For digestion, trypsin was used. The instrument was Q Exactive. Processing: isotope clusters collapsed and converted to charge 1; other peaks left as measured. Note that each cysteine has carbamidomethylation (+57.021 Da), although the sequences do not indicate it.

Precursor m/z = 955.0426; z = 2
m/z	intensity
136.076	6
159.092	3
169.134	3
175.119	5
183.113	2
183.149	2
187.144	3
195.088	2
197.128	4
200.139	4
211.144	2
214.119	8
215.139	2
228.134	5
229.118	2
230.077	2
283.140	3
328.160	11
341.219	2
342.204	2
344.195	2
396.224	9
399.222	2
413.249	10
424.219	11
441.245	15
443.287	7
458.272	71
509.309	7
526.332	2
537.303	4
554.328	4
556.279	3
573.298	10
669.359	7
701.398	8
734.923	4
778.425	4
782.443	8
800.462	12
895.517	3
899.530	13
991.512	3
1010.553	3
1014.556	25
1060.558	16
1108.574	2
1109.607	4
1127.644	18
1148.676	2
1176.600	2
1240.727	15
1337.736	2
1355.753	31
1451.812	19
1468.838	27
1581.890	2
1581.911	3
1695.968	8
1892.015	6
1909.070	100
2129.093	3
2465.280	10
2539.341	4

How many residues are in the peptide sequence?
Length: 18 residues.

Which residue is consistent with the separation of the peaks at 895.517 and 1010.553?
Measured gap 115.036 versus residue mass 115.027: a match to aspartate (D).

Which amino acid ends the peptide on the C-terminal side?
The residue is arginine (R).

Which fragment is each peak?
y(1)+ +R (175.119), y(4)+ +PVS (458.272), y(5)+ +D (573.298), y(6)+ +K (701.398), y(7)+ +V (800.462), y(8)+ +V (899.530), y(9)+ +D (1014.556), y(10)+ +L (1127.644), y(11)+ +L (1240.727), y(12)+ +D (1355.753), y(13)+ +I (1468.838), y(13)++ (734.923), y(14)+ +I (1581.911), y(15)+ +N (1695.968), b(3)+ +GGV (214.119), b(4)+ +N (328.160), b(5)+ +I (441.245), b(6)+ +I (554.328), b(7)+ +D (669.359), b(8)+ +L (782.443), b(9)+ +L (895.517), b(10)+ +D (1010.553), b(11)+ +V (1109.607), b(14)+ +VKD (1451.812), y(3)-NH3+ (344.195), y(5)-NH3+ (556.279), y(12)-H2O+ (1337.736), b(5)-NH3+ (424.219), b(6)-NH3+ (537.303), a(5)+ (413.249), a(6)+ (526.332), precursor+ (1909.070), int(PV-CO) (169.134), int(PV) (197.128), int(NI-CO) (200.139), int(NI) (228.134), int(ID) (229.118), int(NII) (341.219), int(IID) (342.204)

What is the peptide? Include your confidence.
GGVNIIDLLDVVKDPVSR - 0.99